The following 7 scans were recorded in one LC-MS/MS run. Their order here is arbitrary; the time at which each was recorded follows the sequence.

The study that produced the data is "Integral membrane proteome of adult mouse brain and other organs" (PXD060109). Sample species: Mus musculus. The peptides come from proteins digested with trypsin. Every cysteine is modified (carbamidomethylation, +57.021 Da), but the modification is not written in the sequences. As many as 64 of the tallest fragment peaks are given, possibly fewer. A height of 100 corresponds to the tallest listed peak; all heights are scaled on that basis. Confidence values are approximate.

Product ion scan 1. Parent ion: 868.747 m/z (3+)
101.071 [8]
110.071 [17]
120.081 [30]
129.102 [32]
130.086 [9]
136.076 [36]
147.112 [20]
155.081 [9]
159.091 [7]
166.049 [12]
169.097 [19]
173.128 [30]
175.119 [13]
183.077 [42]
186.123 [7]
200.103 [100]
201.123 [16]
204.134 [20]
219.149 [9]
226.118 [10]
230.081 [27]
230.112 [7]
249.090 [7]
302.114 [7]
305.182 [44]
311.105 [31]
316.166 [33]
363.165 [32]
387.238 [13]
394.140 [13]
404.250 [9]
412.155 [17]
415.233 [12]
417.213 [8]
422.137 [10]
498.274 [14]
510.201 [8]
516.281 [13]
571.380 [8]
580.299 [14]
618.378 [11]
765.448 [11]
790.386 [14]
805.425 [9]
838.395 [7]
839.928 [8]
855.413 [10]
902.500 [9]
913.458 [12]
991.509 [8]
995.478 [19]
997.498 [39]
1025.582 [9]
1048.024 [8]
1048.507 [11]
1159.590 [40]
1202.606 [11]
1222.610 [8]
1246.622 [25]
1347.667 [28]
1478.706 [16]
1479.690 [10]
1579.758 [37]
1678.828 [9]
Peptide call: AQYM[+15.9949]TPAFVTMTSPCHFTLVTGK (99%)
Fragment assignments: 101.071 -> Imm-Q | 110.071 -> Imm-H | 120.081 -> Imm-F | 129.102 -> y1-H2O | 130.086 -> y1-NH3 | 136.076 -> Imm-Y | 147.112 -> y1 | 169.097 -> int. PA | 173.128 -> int. VT-CO | 183.077 -> b2-NH3 | 186.123 -> y2-H2O | 200.103 -> b2 | 201.123 -> int. VT | 204.134 -> y2 | 249.090 -> int. M[+15.9949]T | 305.182 -> y3 | 311.105 -> int. YM[+15.9949] | 316.166 -> int. PAF | 363.165 -> b3 | 394.140 -> int. YM[+15.9949]T-H2O | 404.250 -> y4 | 412.155 -> int. YM[+15.9949]T | 415.233 -> int. PAFV | 417.213 -> int. TPAF | 510.201 -> b4 | 516.281 -> int. PAFVT | 580.299 -> y10++ | 618.378 -> y6 | 765.448 -> y7 | 790.386 -> y14++ | 839.928 -> y15++ | 902.500 -> y8 | 913.458 -> y16++ | 997.498 -> y18++ | 1048.024 -> y19++ | 1159.590 -> y10 | 1246.622 -> y11 | 1347.667 -> y12 | 1478.706 -> y13 | 1579.758 -> y14 | 1678.828 -> y15
Retention time: 117.9 min

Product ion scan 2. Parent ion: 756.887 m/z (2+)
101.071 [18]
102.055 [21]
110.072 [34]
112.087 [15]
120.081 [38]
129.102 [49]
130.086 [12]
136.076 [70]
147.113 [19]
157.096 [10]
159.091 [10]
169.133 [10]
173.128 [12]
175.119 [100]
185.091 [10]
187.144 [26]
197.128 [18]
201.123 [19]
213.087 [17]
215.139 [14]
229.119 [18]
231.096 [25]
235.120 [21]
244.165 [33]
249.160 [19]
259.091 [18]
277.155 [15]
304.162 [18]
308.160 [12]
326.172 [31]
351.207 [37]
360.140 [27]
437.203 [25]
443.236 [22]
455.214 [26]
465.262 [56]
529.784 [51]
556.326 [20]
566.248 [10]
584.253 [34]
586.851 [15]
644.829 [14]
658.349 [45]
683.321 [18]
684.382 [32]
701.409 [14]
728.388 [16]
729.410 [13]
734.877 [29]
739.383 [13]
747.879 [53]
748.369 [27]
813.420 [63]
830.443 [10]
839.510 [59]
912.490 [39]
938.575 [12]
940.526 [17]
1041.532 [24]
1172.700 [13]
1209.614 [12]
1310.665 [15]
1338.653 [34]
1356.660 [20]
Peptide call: [-17.0265]-QLTEEVEQLRER (99%)
Fragment assignments: 101.071 -> Imm-Q | 102.055 -> Imm-E | 112.087 -> Imm-R-NH3 | 175.119 -> y1 | 187.144 -> int. LT-CO | 197.128 -> a2 | 201.123 -> int. EV-CO | 213.087 -> int. TE-H2O | 215.139 -> int. LT | 229.119 -> int. EV | 231.096 -> int. TE | 259.091 -> int. EE | 304.162 -> y2 | 308.160 -> b3-H2O | 326.172 -> b3 | 360.140 -> int. TEE | 437.203 -> b4-H2O | 443.236 -> y3-NH3 | 455.214 -> b4 | 465.262 -> y7++ | 529.784 -> y8++ | 556.326 -> y4-NH3 | 566.248 -> b5-H2O | 584.253 -> b5 | 644.829 -> y10++ | 683.321 -> b6 | 684.382 -> y5-NH3 | 701.409 -> y5 | 747.879 -> p-H2O++ | 748.369 -> p-NH3++ | 813.420 -> y6-NH3 | 830.443 -> y6 | 912.490 -> y7-NH3 | 1041.532 -> y8-NH3 | 1209.614 -> b10 | 1310.665 -> a11 | 1338.653 -> b11
Retention time: 97.7 min

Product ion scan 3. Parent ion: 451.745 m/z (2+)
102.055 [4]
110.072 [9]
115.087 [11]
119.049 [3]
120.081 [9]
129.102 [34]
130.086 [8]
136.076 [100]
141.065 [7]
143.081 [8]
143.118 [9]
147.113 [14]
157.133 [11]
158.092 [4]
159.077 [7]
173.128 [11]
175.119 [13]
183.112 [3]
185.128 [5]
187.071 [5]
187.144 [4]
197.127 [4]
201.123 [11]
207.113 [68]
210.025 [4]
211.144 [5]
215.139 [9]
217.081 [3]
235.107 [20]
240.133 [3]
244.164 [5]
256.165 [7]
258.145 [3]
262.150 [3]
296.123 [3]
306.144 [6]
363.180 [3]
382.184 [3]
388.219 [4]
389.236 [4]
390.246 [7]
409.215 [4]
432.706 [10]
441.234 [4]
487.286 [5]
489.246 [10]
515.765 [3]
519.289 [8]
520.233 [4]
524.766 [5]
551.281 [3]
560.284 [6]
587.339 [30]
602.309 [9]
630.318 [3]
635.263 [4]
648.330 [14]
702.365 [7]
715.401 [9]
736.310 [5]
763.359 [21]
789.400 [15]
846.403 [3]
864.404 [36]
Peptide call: LSDPTLEK (99%)
Fragment assignments: 102.055 -> Imm-E | 129.102 -> y1-H2O | 130.086 -> y1-NH3 | 147.113 -> y1 | 173.128 -> a2 | 183.112 -> b2-H2O | 201.123 -> b2 | 258.145 -> y2-H2O | 389.236 -> y3 | 587.339 -> y5 | 702.365 -> y6 | 789.400 -> y7
Probable co-eluting peptide: AYAALTDEESRK, 3+, precursor 451.89. Ions: 235.107 -> b2 | 306.144 -> b3 | 390.246 -> y3 | 519.289 -> y4 | 648.330 -> y5 | 763.359 -> y6 | 864.404 -> y7
Retention time: 45.2 min

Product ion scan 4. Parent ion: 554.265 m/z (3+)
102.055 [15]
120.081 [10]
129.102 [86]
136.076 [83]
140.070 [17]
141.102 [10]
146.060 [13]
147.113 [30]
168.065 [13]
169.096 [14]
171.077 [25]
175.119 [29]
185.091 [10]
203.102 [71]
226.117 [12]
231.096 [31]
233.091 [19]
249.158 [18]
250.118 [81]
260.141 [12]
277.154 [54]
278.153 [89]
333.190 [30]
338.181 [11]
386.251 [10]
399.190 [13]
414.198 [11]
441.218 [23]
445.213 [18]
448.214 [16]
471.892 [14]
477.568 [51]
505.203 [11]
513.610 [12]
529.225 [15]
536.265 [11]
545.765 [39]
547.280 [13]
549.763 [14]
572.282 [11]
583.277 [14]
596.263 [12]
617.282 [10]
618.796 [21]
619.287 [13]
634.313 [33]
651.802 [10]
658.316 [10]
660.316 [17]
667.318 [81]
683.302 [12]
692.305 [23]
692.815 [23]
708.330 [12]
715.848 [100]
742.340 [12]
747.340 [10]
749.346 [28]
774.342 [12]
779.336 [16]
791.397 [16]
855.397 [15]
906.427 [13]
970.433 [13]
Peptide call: TEPPASSNKDSVDSAR (99%)
Fragment assignments: 102.055 -> Imm-E | 175.119 -> y1 | 203.102 -> a2 | 231.096 -> b2 | 333.190 -> y3 | 448.214 -> y4 | 477.568 -> y14+++ | 547.280 -> y5 | 583.277 -> b6 | 617.282 -> y6-NH3 | 618.796 -> y12++ | 634.313 -> y6 | 658.316 -> y13-H2O++ | 667.318 -> y13++ | 708.330 -> b14++ | 715.848 -> y14++ | 749.346 -> y7
Retention time: 27.0 min

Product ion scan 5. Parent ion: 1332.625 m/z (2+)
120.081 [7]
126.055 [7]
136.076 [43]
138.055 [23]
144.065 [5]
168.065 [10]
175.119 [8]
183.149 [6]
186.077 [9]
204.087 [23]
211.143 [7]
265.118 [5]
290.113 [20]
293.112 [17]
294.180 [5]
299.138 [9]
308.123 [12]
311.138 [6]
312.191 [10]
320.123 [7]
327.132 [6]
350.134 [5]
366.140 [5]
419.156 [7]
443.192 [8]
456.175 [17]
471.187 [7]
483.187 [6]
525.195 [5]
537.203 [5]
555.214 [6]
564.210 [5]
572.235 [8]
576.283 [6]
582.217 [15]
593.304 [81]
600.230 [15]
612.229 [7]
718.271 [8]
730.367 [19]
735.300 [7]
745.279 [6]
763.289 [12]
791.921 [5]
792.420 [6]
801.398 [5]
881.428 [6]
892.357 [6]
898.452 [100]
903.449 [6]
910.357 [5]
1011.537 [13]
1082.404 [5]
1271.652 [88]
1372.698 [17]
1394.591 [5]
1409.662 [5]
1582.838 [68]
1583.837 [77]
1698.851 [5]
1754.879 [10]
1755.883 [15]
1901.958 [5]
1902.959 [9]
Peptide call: GSYYEYFGDPLTPYLPAHPSSFR (99%)
Fragment assignments: 120.081 -> Imm-F | 136.076 -> Imm-Y | 175.119 -> y1 | 183.149 -> int. PL-CO | 211.143 -> int. PL | 265.118 -> int. YE-CO | 290.113 -> b3-H2O | 293.112 -> int. YE | 294.180 -> int. PLT-H2O | 299.138 -> int. YY-CO | 308.123 -> b3 | 311.138 -> int. YF | 312.191 -> int. PLT | 320.123 -> int. FGD | 327.132 -> int. YY | 443.192 -> a4 | 456.175 -> int. YYE | 471.187 -> b4 | 483.187 -> int. YFGD | 572.235 -> a5 | 576.283 -> y5-NH3 | 582.217 -> b5-H2O | 593.304 -> y5 | 600.230 -> b5 | 730.367 -> y6 | 735.300 -> a6 | 745.279 -> b6-H2O | 763.289 -> b6 | 791.921 -> y14++ | 792.420 -> y14++ M+1 | 801.398 -> y7 | 881.428 -> y8-NH3 | 892.357 -> b7-H2O | 898.452 -> y8 | 910.357 -> b7 | 1011.537 -> y9 | 1082.404 -> b9 | 1271.652 -> y11 | 1372.698 -> y12 | 1582.838 -> y14 | 1583.837 -> y14 M+1 | 1754.879 -> y16 | 1755.883 -> y16 M+1 | 1901.958 -> y17 | 1902.959 -> y17 M+1
Retention time: 129.8 min

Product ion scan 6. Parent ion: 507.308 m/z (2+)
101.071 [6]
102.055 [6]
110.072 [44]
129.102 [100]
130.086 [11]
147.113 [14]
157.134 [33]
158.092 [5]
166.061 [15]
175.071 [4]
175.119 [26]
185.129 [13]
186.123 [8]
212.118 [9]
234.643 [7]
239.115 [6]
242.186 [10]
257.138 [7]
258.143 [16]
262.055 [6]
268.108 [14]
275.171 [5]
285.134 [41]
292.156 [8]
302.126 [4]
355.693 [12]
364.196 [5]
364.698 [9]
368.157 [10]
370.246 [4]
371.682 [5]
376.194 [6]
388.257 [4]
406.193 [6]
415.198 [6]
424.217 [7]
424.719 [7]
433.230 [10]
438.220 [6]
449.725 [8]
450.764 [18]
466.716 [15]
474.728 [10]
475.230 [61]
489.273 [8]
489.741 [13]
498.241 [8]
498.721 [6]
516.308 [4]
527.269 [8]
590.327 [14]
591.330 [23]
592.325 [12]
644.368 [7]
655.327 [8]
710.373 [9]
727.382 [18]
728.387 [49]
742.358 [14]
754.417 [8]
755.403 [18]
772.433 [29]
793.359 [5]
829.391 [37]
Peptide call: LKQQQLQK (99%)
Fragment assignments: 101.071 -> Imm-Q | 129.102 -> y1-H2O | 130.086 -> y1-NH3 | 147.113 -> y1 | 242.186 -> b2 | 258.143 -> y2-NH3 | 275.171 -> y2 | 370.246 -> b3 | 388.257 -> y3 | 450.764 -> y7++ | 516.308 -> y4 | 644.368 -> y5 | 755.403 -> y6-NH3 | 772.433 -> y6
Retention time: 20.1 min

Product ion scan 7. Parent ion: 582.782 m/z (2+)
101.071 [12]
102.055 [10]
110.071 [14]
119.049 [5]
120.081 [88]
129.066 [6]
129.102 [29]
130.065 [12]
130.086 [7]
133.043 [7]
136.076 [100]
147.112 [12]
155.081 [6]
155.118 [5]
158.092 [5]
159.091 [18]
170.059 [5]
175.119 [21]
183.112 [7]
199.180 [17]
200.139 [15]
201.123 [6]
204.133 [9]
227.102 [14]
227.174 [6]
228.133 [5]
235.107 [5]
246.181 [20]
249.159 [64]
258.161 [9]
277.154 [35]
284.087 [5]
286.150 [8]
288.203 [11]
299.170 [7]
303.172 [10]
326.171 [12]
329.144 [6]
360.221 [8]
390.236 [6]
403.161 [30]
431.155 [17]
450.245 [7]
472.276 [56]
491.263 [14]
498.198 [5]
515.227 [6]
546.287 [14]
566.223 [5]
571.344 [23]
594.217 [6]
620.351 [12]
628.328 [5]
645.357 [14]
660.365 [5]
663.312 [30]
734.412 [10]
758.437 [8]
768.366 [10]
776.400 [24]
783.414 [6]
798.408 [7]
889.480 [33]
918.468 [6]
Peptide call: [-17.0265]-QGDFYVPEVK (99%)
Fragment assignments: 101.071 -> Imm-Q | 102.055 -> Imm-E | 120.081 -> Imm-F | 129.102 -> y1-H2O | 130.086 -> y1-NH3 | 136.076 -> Imm-Y | 147.112 -> y1 | 246.181 -> y2 | 284.087 -> b3 | 326.171 -> int. VPE | 403.161 -> a4 | 431.155 -> b4 | 472.276 -> y4 | 566.223 -> a5 | 571.344 -> y5 | 594.217 -> b5 | 734.412 -> y6
Probable co-eluting peptide: YIIIGDMGVGK, 2+, precursor 583.32. Ions: 204.133 -> y2 | 277.154 -> b2 | 360.221 -> y4 | 390.236 -> b3 | 491.263 -> y5 | 663.312 -> y7 | 776.400 -> y8 | 889.480 -> y9
Retention time: 100.7 min